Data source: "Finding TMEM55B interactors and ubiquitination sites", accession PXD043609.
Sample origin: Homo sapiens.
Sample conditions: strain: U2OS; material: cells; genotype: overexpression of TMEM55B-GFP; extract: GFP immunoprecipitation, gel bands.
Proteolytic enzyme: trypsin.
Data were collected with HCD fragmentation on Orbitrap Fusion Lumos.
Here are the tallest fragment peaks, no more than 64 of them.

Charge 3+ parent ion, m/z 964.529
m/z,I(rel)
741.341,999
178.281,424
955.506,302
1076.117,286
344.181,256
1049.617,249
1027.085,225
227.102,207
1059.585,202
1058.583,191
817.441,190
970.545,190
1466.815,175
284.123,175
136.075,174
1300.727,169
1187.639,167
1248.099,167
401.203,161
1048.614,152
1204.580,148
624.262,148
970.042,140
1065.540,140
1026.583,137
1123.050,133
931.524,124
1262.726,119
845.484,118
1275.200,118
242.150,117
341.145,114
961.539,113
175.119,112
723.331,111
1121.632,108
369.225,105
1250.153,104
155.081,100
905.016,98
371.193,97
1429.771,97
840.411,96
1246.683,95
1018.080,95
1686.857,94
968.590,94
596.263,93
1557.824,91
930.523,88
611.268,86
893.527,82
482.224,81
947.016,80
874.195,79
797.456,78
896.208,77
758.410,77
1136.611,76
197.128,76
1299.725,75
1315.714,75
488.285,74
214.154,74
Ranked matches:
  RITKLDQILLNGNNITMLVPGGEGPEV	90%
PTMs: none | Chemical formula: C126H215N35O40S | Calculated mass: 2890.5586 Da | Bonds covered: 7 of 26 | From protein: U6 snRNA-associated Sm-like protein LSm5 (LSM5, Q9Y4Y9) | Order not shown by the fragments: R1-I8, L9-N14, I15-M17, P20-E23, P25-V27
Interpreted peaks: 741.341 [y(8)], 1076.117 [b(19)++], 344.181 [y(3)], 1027.085 [b(18)++ iso1], 970.545 [b(17)++ iso1], 284.123 [int. EGP], 401.203 [y(4)], 970.042 [b(17)++], 1026.583 [b(18)++], 845.484 [b(15)-NH3++], 341.145 [int. PGGE], 723.331 [y(8)-H2O], 840.411 [y(9)], 968.590 [b(8)], 797.456 [b(14)++]